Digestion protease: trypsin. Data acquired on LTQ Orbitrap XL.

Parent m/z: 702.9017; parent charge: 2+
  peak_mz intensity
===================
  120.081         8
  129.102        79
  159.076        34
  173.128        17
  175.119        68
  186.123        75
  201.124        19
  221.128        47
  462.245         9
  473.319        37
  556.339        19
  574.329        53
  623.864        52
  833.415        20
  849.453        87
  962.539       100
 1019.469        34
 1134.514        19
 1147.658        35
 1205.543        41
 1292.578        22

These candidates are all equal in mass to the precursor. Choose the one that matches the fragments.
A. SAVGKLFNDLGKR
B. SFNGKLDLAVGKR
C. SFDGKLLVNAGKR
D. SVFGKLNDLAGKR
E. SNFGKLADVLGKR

Answer: A

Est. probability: 0.99
What each peak is: y1 at 175.12; y4 at 473.32; y7 at 849.45; y8 at 962.54; y10 at 1147.66; y10²⁺ at 574.33; y11²⁺ at 623.86; b2 at 159.08; b6 at 556.34; internal GK at 186.12; immonium F at 120.08
Probably mixed in: ISADGEEEITWR (2+, m/z 703.33): b2 at 201.12; y3 at 462.25; y6 at 833.42; y8 at 1019.47; y10 at 1205.54; y11 at 1292.58